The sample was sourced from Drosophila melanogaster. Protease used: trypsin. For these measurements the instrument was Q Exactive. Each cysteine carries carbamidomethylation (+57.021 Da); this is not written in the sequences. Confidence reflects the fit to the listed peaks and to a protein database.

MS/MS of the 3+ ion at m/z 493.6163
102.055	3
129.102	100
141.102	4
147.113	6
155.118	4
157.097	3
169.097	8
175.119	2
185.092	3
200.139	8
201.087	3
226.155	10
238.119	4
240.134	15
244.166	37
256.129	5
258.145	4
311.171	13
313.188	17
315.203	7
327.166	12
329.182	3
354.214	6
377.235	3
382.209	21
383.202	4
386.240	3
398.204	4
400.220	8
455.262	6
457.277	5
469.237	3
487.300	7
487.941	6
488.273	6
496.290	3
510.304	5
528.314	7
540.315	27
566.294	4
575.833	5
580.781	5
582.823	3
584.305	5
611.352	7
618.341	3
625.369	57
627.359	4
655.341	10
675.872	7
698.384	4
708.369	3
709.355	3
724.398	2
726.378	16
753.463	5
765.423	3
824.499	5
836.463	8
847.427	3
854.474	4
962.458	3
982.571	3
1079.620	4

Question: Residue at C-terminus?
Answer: Lysine (K)

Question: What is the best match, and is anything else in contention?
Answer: KEAAPSAAKPAAAAPK
Confidence: 99%

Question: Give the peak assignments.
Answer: 102.055 [immonium E], 129.102 [y1-H2O], 141.102 [AP-CO internal], 147.113 [y1], 157.097 [PS-CO internal], 169.097 [AP internal], 185.092 [PS internal], 200.139 [AK internal], 201.087 [EA internal], 226.155 [y2-H2O], 238.119 [APS-H2O internal], 240.134 [b2-H2O], 244.166 [y2], 256.129 [APS internal], 258.145 [b2], 311.171 [b3-H2O], 313.188 [y7^2+], 315.203 [y3], 327.166 [AAPS internal], 329.182 [b3], 377.235 [y8^2+], 382.209 [b4-H2O], 386.240 [y4], 400.220 [b4], 455.262 [PSAAK internal], 457.277 [y5], 487.941 [precursor-NH3^3+], 488.273 [precursor-NH3^3+ iso1], 528.314 [y6], 540.315 [y12^2+], 566.294 [b6-H2O], 575.833 [y13^2+], 582.823 [b13^2+], 584.305 [b6], 611.352 [y14^2+], 618.341 [b14^2+], 625.369 [y7], 655.341 [b7], 675.872 [y15^2+], 698.384 [a8], 708.369 [b8-H2O], 709.355 [b8-NH3], 726.378 [b8], 753.463 [y8], 824.499 [y9], 836.463 [b9-H2O], 854.474 [b9], 982.571 [y11], 1079.620 [y12]